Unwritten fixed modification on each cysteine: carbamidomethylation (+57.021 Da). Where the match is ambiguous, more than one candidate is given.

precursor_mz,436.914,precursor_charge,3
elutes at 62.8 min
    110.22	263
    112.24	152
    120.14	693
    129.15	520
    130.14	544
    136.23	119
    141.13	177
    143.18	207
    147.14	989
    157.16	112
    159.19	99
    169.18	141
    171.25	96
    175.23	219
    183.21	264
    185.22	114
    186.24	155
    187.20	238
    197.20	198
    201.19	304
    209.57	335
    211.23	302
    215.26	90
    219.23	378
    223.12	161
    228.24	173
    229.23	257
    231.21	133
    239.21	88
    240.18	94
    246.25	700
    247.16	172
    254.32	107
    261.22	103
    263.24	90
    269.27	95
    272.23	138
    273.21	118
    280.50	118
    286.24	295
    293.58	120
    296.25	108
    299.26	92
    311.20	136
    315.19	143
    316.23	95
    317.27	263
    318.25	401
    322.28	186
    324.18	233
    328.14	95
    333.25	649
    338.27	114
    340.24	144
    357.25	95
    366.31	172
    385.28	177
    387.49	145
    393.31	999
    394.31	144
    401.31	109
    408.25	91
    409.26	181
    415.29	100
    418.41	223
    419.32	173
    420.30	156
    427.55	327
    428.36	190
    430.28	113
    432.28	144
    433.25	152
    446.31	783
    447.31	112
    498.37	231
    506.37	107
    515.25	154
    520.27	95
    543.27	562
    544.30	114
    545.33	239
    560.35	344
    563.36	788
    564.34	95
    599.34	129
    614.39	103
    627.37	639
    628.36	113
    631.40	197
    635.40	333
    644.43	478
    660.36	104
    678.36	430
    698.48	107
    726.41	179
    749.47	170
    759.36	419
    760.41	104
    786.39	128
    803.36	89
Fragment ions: 147.14 = y1, 246.25 = y2, 393.31 = y3, 506.37 = y4, 563.36 = y5, 678.36 = y6, 749.47 = y7, 432.28 = y8^2+, 186.24 = b2, 333.25 = b3, 446.31 = b4, 560.35 = b5, 631.40 = b6, 803.36 = b8, 129.15 = y1-H2O, 228.24 = y2-H2O, 229.23 = y2-NH3, 545.33 = y5-H2O, 315.19 = b3-H2O, 120.14 = F immonium, 394.31 = y3 iso1, 447.31 = b4 iso1, 564.34 = y5 iso1
Peptide: KGFLNADGIFVK (prob. 0.99)
Theoretical neutral mass: 1307.7238 Da
Cleavages seen: 10 of 11
Order taken from the database: K1-G2

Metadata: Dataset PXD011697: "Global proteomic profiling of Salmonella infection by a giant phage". Organism(s): Salmonella phage SPN3US. Enzymatic digestion was performed using trypsin. Instrument used: Orbitrap Fusion Lumos. The fragment scans are low resolution (about ±0.5 m/z).